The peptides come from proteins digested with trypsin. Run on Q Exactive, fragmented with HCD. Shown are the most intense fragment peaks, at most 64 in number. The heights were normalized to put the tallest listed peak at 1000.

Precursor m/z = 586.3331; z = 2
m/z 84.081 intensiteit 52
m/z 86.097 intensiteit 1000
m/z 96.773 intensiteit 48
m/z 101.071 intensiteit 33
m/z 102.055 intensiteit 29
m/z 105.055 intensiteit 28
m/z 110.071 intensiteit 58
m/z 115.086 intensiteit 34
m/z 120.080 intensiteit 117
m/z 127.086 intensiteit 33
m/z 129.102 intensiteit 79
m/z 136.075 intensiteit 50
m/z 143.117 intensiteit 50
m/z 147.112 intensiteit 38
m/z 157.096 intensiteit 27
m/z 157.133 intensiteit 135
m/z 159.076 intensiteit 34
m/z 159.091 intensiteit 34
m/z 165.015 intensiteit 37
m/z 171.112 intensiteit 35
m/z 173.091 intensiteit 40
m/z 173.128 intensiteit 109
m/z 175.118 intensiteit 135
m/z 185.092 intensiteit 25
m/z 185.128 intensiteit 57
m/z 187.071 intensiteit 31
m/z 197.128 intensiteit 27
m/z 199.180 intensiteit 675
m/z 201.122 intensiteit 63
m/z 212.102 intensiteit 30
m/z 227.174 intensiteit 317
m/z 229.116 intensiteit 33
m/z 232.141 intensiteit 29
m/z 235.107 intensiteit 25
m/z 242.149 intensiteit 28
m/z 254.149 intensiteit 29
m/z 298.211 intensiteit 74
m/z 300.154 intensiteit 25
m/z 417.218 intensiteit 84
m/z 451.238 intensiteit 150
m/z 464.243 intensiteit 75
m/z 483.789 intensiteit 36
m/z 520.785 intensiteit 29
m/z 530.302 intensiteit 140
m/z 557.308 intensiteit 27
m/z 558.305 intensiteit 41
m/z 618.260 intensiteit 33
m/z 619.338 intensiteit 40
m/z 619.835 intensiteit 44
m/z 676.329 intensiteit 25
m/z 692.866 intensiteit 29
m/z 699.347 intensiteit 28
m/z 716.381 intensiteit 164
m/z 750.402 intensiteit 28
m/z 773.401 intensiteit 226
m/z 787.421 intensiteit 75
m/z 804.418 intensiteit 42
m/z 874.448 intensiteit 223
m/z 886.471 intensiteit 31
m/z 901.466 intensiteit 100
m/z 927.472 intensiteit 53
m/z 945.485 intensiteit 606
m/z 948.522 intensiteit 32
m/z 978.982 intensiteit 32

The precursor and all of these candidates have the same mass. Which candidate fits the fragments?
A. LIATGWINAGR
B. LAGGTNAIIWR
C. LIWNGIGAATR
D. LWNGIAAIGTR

It is A, LIATGWINAGR. Match counts for b and y ions: 10 for A, 3 for B, 3 for C and 1 for D.

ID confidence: 0.99
Explained peaks:
86.097  L/I immonium
199.180  a2
945.485  y9
227.174  b2
773.401  y7
874.448  y8
716.381  y6
530.302  y5
157.133  int IA-CO
175.118  y1
417.218  y4
464.243  y9-H2O 2+
298.211  b3
185.128  int IA
927.472  y9-H2O
173.091  int AT
159.091  W immonium
159.076  int TG
520.785  y10-H2O 2+
232.141  y2